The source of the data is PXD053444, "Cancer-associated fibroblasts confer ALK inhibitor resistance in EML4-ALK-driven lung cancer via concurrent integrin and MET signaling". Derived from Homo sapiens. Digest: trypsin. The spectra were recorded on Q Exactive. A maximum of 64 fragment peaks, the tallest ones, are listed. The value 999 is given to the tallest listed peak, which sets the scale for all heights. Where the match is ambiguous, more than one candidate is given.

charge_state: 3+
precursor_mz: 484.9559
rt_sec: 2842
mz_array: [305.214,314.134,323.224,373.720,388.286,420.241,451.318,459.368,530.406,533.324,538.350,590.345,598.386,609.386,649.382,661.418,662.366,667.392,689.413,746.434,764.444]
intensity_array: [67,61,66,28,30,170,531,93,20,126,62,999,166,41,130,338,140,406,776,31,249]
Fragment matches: 451.318 (y(1)); 667.392 (y(3)); 764.444 (y(4)); 420.241 (b(1)); 533.324 (b(2)); 590.345 (b(3)); 689.413 (b(4)); 649.382 (y(3)-H2O); 746.434 (y(4)-H2O); 373.720 (y(4)-H2O²⁺); 661.418 (a(4)); 314.134 (internal-PDT); 305.214 (tag ion)
Leading candidate: (+304.21)-DLGVPDTK(+304.21) 99%
Mods: a TMTpro tag on the N-terminus and a TMTpro tag on K8 | Chemical formula: C52[13C]14H111N11[15N]4O20 | Monoisotopic mass: 1451.8481 Da | Precursor mass error: -1.5 ppm | Explained intensity: 86% | Backbone bonds with an ion: 6 of 7 | Protein match: Monocarboxylate transporter 4 (SLC16A3, O15427) | Neutral mass: 1451.846 Da | Residues whose order the peaks leave open: D6-T7